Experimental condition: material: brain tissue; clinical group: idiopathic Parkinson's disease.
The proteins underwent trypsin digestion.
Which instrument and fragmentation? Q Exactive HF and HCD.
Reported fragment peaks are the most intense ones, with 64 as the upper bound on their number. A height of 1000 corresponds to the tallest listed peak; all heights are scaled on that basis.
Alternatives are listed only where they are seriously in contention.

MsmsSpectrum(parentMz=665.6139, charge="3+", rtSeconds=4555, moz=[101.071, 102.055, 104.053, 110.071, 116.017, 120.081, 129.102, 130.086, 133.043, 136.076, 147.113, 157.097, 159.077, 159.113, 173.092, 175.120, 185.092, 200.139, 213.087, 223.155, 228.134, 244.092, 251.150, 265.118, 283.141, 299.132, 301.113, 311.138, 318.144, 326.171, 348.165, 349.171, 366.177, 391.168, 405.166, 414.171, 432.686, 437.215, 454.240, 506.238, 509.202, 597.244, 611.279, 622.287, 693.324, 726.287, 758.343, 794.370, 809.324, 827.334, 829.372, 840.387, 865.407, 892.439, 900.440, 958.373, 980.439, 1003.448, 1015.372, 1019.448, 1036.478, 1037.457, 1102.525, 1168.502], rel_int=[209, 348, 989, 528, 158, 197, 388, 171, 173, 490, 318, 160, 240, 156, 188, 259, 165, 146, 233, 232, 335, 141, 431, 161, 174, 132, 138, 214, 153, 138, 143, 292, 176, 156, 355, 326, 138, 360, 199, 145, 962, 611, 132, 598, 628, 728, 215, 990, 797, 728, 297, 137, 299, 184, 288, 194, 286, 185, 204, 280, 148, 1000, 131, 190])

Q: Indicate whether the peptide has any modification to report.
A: Yes: carbamidomethylation on C5, deamidation on N10 and carbamidomethylation on C15.

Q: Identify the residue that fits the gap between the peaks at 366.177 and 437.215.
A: The gap comes to 71.038. The residue that fits is alanine (A), residue mass 71.037.

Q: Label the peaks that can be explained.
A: 102.055 E immonium, 104.053 M immonium, 110.071 H immonium, 129.102 y1-H2O, 130.086 y1-NH3, 133.043 C(cam) immonium, 147.113 y1, 173.092 int. AT, 223.155 a2, 244.092 int. GN[+0.9840]A, 251.150 b2, 348.165 b3-H2O, 349.171 y3, 366.177 b3, 405.166 b7-H2O 2+, 414.171 b7 2+, 437.215 b4, 509.202 y4, 597.244 b5, 622.287 y5, 693.324 y6, 726.287 b6, 794.370 y7, 809.324 b7-H2O, 827.334 b7, 865.407 y8, 958.373 b8, 980.439 y9, 1019.448 y10-H2O, 1037.457 y10, 1168.502 y11

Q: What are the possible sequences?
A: HLDAC[+57.0215]ETMGN[+0.9840]ATAIC[+57.0215]SDK (almost certain)

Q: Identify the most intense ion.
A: That peak, m/z 1037.457, is y10: the last 10 residues (GNATAICSDK), charge 1+.